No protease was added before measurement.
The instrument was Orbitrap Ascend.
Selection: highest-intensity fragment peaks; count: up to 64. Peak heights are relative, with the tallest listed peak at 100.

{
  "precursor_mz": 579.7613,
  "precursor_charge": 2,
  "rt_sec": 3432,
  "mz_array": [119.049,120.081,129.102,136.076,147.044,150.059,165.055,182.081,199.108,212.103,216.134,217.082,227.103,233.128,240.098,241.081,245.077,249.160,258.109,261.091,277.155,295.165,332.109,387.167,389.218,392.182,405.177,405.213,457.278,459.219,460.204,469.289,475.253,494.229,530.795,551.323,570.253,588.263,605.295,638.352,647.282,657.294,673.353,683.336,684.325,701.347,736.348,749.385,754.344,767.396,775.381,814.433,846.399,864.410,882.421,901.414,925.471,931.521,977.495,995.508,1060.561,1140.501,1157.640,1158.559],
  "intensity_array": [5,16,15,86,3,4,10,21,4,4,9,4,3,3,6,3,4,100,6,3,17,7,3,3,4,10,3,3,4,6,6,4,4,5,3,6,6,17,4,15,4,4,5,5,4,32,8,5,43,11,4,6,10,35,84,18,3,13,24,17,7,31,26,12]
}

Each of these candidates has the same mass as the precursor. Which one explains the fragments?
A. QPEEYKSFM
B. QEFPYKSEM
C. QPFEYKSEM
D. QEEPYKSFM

B
Looking at matched b and y ions, we get 1 for A, 7 for B, 3 for C and 3 for D.

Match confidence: confident, 99%
Peak identities: y1 = 150.06, y4 = 494.23, y5 = 657.29, y6 = 754.34, y7 = 901.41, b2 = 258.11, b3 = 405.18, y2-H2O = 261.09, b2-H2O = 240.10, b2-NH3 = 241.08, b3-H2O = 387.17, b5-H2O = 647.28, b6-H2O = 775.38, PYK internal = 389.22, PYKSE internal = 605.30, imm. F = 120.08, imm. Y = 136.08
Apparently also in the isolation window: YLDESKQLY (2+), giving y1 = 182.08, b2 = 277.16, y2 = 295.17, b3 = 392.18, y4 = 551.32, y5 = 638.35, b6 = 736.35, y6 = 767.40, b7 = 864.41, y7 = 882.42, b8 = 977.50, y8 = 995.51